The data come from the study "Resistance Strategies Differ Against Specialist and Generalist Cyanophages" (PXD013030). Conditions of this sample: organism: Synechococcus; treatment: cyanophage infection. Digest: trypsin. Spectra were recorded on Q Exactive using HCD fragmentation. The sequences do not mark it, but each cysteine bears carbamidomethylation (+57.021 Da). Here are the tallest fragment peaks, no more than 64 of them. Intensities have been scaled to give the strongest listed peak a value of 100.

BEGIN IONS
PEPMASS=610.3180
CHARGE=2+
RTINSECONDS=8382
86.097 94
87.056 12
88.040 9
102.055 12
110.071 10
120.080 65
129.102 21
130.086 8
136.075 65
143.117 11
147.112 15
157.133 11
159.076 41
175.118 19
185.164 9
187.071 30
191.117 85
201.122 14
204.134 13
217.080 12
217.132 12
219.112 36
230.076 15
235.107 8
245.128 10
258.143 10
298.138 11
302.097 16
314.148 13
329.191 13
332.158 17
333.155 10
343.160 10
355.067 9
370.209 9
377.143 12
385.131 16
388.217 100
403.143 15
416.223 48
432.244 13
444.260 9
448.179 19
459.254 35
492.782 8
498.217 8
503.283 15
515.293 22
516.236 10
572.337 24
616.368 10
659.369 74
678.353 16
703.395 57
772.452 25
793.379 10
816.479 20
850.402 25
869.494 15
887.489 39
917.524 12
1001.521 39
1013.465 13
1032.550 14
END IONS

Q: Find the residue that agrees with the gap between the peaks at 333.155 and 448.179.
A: The step is 115.024; aspartate (D) has residue mass 115.027 and matches it.

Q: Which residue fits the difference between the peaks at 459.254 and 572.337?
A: The residue mass of leucine or isoleucine (L/I) is 113.084, which matches the gap of 113.083.

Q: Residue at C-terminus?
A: K = lysine.

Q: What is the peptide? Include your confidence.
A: AFNDLSLAPSGK
Assignment confidence: high

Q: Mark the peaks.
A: 86.097 = imm(L/I), 87.056 = imm(N), 88.040 = imm(D), 120.080 = imm(F), 129.102 = y_1-H2O, 130.086 = y_1-NH3, 147.112 = y_1, 191.117 = a_2, 201.122 = internal LS, 204.134 = y_2, 219.112 = b_2, 230.076 = internal ND, 333.155 = b_3, 343.160 = internal NDL, 370.209 = y_4-H2O, 377.143 = internal FND, 388.217 = y_4, 448.179 = b_4, 459.254 = y_5, 572.337 = y_6, 659.369 = y_7, 772.452 = y_8, 1001.521 = y_10

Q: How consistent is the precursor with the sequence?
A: Error -2.5 ppm vs. calculated m/z 610.3195.